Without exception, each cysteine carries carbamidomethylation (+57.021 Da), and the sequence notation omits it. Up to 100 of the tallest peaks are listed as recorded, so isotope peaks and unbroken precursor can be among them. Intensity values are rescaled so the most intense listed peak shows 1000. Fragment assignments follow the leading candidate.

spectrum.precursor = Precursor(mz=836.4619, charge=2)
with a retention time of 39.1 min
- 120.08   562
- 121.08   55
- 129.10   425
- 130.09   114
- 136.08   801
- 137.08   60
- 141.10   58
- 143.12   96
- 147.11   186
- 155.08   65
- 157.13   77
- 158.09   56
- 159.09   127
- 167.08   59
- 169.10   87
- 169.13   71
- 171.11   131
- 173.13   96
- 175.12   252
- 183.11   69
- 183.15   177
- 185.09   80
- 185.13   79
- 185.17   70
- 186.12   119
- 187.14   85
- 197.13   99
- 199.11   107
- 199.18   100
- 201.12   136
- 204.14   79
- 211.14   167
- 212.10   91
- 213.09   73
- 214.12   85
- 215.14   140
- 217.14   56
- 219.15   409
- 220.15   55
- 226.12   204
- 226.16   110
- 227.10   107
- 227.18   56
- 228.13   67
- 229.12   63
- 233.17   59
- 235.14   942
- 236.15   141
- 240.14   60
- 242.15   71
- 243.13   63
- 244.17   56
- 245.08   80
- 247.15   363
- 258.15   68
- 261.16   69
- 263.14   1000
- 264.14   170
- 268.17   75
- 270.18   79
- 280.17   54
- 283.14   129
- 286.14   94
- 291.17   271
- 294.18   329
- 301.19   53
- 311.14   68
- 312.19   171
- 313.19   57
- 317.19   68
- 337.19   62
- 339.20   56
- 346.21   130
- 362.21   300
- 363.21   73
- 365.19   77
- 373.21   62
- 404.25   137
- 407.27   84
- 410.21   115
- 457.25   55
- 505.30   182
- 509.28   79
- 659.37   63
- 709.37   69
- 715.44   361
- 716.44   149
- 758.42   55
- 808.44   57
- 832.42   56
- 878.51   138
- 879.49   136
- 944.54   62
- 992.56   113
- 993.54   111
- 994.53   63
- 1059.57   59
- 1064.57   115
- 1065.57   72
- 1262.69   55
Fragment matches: {"120.08": "immonium F", "121.08": "immonium F isotope", "129.10": "y1-H2O", "130.09": "y1-NH3", "136.08": "immonium Y", "137.08": "immonium Y isotope", "147.11": "y1", "186.12": "y2-H2O", "204.14": "y2", "235.14": "a2", "236.15": "a2 isotope", "240.14": "int. ISG-H2O", "258.15": "int. ISG", "263.14": "b2", "264.14": "b2 isotope", "286.14": "int. VAD", "291.17": "y3", "294.18": "int. PLT-H2O", "312.19": "int. PLT", "313.19": "int. PLT isotope", "346.21": "int. VVF", "362.21": "b3", "363.21": "b3 isotope", "404.25": "y4", "505.30": "y5", "509.28": "b4", "715.44": "y7", "716.44": "y7 isotope", "878.51": "y8", "993.54": "y9", "1064.57": "y10", "1065.57": "y10 isotope"}
Possible identities:
1) YVVFVADYPLTISGK (prob. 0.99)
PTMs: none
Elemental formula: C81H122N16O22
Calculated mass: 1670.8920 Da
Mass error: +10.3 ppm
Share of listed intensity explained: 54%
Bond coverage: 12 of 14
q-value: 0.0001
Protein match: Medium-chain acyl-CoA ligase ACSF2, mitochondrial (ACSF2, H0VND1)
Location: 588-602
Organism: Cavia porcellus
Observed mass: 1670.909 Da
Residues the ladder does not order: Y1-V2, P9-L10

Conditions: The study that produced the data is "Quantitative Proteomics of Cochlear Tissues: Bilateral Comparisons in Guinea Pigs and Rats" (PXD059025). Species listed for the study: Rattus norvegicus and Cavia porcellus. Digested with trypsin. MS/MS on Q Exactive, fragmentation by HCD.